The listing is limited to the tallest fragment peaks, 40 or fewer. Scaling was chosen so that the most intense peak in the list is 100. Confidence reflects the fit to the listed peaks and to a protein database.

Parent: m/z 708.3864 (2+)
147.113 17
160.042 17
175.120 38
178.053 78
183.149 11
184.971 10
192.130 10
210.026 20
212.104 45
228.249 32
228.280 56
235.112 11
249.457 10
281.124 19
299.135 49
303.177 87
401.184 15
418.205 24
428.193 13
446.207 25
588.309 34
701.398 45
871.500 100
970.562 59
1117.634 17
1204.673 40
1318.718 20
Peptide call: PNSFVGLLGIDQR
Confidence: very strong
Modifications: none
Calculated mass: 1414.7569 Da
Precursor error: +1.0 ppm
Order not shown by the fragments: G6-L7, G9-I10
Identified fragments:
- 175.120: y1 +R
- 303.177: y2 +Q
- 418.205: y3 +D
- 588.309: y5 +GI
- 701.398: y6 +L
- 871.500: y8 +GL
- 970.562: y9 +V
- 1117.634: y10 +F
- 1204.673: y11 +S
- 1318.718: y12 +N
- 212.104: b2 +PN
- 299.135: b3 +S
- 446.207: b4 +F
- 401.184: y3-NH3
- 281.124: b3-H2O
- 428.193: b4-H2O

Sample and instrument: Source organism: Temnothorax nylanderi. Peptides were generated by digestion with trypsin. Setup: Q Exactive HF, HCD.